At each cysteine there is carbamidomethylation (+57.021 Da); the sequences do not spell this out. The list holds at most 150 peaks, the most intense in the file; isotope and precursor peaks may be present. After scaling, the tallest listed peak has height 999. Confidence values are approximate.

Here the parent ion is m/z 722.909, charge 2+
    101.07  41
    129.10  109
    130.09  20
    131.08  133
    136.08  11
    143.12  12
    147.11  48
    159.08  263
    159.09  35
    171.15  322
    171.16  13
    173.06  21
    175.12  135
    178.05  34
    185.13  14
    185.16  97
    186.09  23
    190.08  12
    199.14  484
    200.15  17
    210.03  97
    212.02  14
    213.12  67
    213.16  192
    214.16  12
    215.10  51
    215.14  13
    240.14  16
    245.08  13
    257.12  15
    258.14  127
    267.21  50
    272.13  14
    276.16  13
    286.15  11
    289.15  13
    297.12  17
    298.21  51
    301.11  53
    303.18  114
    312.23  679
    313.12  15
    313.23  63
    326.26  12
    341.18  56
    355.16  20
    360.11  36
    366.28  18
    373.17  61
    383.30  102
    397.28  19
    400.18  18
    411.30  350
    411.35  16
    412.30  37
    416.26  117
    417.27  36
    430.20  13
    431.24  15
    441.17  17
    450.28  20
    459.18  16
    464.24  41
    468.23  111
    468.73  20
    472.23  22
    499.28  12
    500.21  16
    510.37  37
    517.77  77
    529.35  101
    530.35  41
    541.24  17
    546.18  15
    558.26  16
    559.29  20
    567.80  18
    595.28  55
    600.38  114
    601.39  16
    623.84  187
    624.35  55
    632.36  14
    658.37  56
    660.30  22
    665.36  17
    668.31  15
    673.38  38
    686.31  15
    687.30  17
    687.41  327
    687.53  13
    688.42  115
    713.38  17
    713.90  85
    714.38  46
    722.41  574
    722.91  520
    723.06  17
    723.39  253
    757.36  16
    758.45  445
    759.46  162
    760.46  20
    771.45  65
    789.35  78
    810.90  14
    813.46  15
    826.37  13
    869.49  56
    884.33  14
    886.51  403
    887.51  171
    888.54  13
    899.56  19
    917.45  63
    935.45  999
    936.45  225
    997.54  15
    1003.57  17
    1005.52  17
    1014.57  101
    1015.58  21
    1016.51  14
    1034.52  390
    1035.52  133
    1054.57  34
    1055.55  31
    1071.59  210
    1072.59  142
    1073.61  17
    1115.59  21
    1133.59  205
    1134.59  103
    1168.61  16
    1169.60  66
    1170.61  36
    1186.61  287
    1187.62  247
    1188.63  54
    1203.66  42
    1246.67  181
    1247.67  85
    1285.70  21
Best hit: VVLVVPDKMSTEK
Probability: 99%
Calculated mass: 1443.8007 Da
Backbone bonds with an ion: 9 of 12
Protein match: Cysteine synthase B (PA0399, Q9I6A1)
Taxon: Pseudomonas aeruginosa
Neutral mass: 1443.803 Da
Order not fixed by the main ion series: P6-K8, S10-T11
Peak assignments:
129.10,y1-H2O+
130.09,y1-NH3+
147.11,y1+
171.15,a2+
185.16,internal VL-CO
199.14,b2+
200.15,b2+ isotope
213.16,internal VL
214.16,internal VL isotope
258.14,y2-H2O+
276.16,y2+
312.23,b3+
313.23,b3+ isotope
341.18,internal PDK
383.30,a4+
411.30,b4+
412.30,b4+ isotope
464.24,y4+
468.23,y8++
468.73,y8++ isotope
510.37,b5+
517.77,y9++
595.28,y5+
623.84,y11++
624.35,y11++ isotope
660.30,internal PDKMST
673.38,y12++
713.90,prec-H2O++
722.91,prec++
917.45,y8-H2O+
935.45,y8+
936.45,y8+ isotope
1016.51,y9-H2O+
1034.52,y9+
1035.52,y9+ isotope
1115.59,y10-H2O+
1133.59,y10+
1134.59,y10+ isotope
1246.67,y11+
1247.67,y11+ isotope
Probably mixed in: SAVDGQQASALLQR (2+, m/z 722.38): b2+ 159.08, y1+ 175.12, y2+ 303.18, b4+ 373.17, y3+ 416.26, b5+ 430.20, y4+ 529.35, y5+ 600.38, b7+ 686.31, y6+ 687.41, y7+ 758.45, y8+ 886.51, y9+ 1014.57, y10+ 1071.59, y11+ 1186.61

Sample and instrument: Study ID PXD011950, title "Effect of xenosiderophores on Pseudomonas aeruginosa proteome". Source species: Pseudomonas aeruginosa PAO1. The sample: strain: PAO1; material: cell lysate; medium: iron-starvation medium. For digestion, trypsin was used. Tandem mass spectra were obtained on Q Exactive.